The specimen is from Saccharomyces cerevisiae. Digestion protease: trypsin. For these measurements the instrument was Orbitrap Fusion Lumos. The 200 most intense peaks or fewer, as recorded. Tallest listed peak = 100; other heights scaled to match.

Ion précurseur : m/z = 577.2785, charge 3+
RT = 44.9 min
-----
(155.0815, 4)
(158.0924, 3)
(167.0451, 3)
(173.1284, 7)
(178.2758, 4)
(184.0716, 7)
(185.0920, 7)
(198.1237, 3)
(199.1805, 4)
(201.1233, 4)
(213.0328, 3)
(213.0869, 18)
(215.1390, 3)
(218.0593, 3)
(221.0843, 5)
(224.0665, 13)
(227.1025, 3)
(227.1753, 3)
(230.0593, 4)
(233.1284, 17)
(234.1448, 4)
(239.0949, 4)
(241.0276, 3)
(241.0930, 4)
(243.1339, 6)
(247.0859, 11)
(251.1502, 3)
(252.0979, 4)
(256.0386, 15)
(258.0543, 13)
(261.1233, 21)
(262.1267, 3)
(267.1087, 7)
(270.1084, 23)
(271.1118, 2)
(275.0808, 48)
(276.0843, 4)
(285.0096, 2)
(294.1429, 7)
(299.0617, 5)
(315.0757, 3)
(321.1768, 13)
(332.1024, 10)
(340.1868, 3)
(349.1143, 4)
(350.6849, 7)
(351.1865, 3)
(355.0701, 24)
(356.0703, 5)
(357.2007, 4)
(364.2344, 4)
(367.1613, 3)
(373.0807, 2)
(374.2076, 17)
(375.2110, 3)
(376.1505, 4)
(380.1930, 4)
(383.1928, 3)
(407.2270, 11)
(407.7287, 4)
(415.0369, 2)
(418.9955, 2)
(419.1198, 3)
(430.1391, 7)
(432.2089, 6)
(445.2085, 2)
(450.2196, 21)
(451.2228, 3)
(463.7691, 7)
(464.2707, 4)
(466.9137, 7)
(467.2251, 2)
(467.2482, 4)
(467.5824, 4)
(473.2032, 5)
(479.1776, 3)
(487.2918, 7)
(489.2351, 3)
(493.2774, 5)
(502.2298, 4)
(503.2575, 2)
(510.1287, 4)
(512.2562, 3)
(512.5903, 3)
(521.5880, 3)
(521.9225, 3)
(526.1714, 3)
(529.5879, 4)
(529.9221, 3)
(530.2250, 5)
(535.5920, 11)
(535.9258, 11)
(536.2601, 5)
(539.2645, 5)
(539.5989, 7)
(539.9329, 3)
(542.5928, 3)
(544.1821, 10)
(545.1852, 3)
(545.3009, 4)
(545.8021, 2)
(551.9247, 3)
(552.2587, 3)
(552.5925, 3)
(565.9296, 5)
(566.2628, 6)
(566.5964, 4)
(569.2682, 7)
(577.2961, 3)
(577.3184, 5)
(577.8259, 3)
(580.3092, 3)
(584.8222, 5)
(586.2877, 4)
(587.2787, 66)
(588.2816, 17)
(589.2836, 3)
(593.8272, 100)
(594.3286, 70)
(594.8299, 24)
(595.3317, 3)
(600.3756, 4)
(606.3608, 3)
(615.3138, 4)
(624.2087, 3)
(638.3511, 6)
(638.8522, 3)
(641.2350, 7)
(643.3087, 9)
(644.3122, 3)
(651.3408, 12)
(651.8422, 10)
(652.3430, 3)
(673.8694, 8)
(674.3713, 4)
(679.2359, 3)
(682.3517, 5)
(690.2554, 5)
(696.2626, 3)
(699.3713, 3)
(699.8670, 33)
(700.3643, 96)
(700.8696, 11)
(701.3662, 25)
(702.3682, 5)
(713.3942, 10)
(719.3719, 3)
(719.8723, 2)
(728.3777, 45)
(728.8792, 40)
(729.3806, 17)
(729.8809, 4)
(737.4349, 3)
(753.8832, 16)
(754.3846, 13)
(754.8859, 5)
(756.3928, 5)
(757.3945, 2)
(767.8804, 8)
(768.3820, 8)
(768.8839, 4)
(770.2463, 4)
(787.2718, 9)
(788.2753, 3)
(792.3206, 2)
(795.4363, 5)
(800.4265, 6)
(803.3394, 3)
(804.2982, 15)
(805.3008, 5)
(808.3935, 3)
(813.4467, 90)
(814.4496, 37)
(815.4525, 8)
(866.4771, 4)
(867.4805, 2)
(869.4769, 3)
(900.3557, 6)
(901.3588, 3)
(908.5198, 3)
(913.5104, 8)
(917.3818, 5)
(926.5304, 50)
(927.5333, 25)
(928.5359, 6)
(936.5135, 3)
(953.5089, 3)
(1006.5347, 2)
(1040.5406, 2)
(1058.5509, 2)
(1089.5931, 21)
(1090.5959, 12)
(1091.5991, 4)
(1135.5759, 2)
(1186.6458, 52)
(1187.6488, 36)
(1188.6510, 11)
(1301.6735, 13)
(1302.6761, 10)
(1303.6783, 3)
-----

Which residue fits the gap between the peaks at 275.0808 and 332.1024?
Observed difference: 57.0216. Matching residue: glycine (G). Residue mass: 57.0215.

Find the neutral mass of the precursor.
Applying (m/z − 1.00728) × 3 yields 1728.814 Da.

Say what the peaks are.
y(2) +SK 234.1448 | y(3) +S 321.1768 | y(4) +E 450.2196 | y(5) +H 587.2787 | y(5)(2+) 294.1429 | y(6) +I 700.3643 | y(6)(2+) 350.6849 | y(7) +I 813.4467 | y(7)(2+) 407.2270 | y(8) +I 926.5304 | y(8)(2+) 463.7691 | y(9) +Y 1089.5931 | y(9)(2+) 545.3009 | y(10) +P 1186.6458 | y(10)(2+) 593.8272 | y(11) +D 1301.6735 | y(11)(2+) 651.3408 | y(12)(2+) +P 699.8670 | y(12)(3+) 466.9137 | y(13)(2+) +G 728.3777 | y(14)(2+) +C(cam) 808.3935 | y(14)(3+) 539.2645 | b(2) +NC(cam) 275.0808 | b(3) +G 332.1024 | b(5) +PD 544.1821 | b(6) +P 641.2350 | b(7) +Y 804.2982 | b(8) +I 917.3818 | y(4)-H2O 432.2089 | y(5)-H2O 569.2682 | y(6)-H2O 682.3517 | y(7)-H2O 795.4363 | y(8)-H2O 908.5198 | y(10)-H2O(2+) 584.8222 | y(13)-H2O(2+) 719.3719 | b(2)-NH3 258.0543 | b(3)-NH3 315.0757 | b(5)-H2O 526.1714 | b(6)-NH3 624.2087 | b(7)-NH3 787.2718 | b(8)-NH3 900.3557 | a(2) 247.0859 | int GP 155.0815 | int PD-CO 185.0920 | int II-CO 199.1805 | int PD 213.0869 | int C(cam)G 218.0593 | int II 227.1753 | int PY-CO 233.1284 | int IH 251.1502 | int PY 261.1233 | int HE 267.1087 | int GPD 270.1084 | int IIH 364.2344 | int GPDP 367.1613 | int PYI 374.2076 | int DPY 376.1505 | int IHE 380.1930 | int C(cam)GPD 430.1391 | int IHES 467.2251 | int PDPY 473.2032 | int PYII 487.2918 | int DPYI 489.2351 | int IIHE 493.2774 | int PDPYI 586.2877 | int PYIII 600.3756 | int PDPYII 699.3713 | int PYIIIH 737.4349 | int PY M+1 262.1267 | int GPD M+1 271.1118 | b(2) M+1 276.0843 | y(6)(2+) M+1 351.1865 | int PYI M+1 375.2110 | y(7)(2+) M+1 407.7287 | y(4) M+1 451.2228 | y(8)(2+) M+1 464.2707 | y(12)(3+) M+1 467.2482 | y(12)(3+) M+2 467.5824 | y(14)(3+) M+1 539.5989 | y(14)(3+) M+2 539.9329 | b(5) M+1 545.1852 | y(9)(2+) M+1 545.8021 | y(5) M+1 588.2816 | y(5) M+2 589.2836 | y(10)(2+) M+1 594.3286 | y(10)(2+) M+2 594.8299 | y(10)(2+) M+3 595.3317 | y(11)(2+) M+1 651.8422 | y(11)(2+) M+2 652.3430 | y(6) M+1 701.3662 | y(6) M+2 702.3682 | y(13)-H2O(2+) M+1 719.8723 | y(13)(2+) M+1 728.8792 | y(13)(2+) M+2 729.3806 | y(13)(2+) M+3 729.8809 | b(7)-NH3 M+1 788.2753 | b(7) M+1 805.3008 | y(7) M+1 814.4496 | y(7) M+2 815.4525 | b(8)-NH3 M+1 901.3588 | y(8) M+1 927.5333 | y(8) M+2 928.5359 | y(9) M+1 1090.5959 | y(9) M+2 1091.5991 | y(10) M+1 1187.6488 | y(10) M+2 1188.6510 | y(11) M+1 1302.6761 | y(11) M+2 1303.6783

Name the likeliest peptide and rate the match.
NC(cam)GPDPYIIIHESSK (confidence 0.99)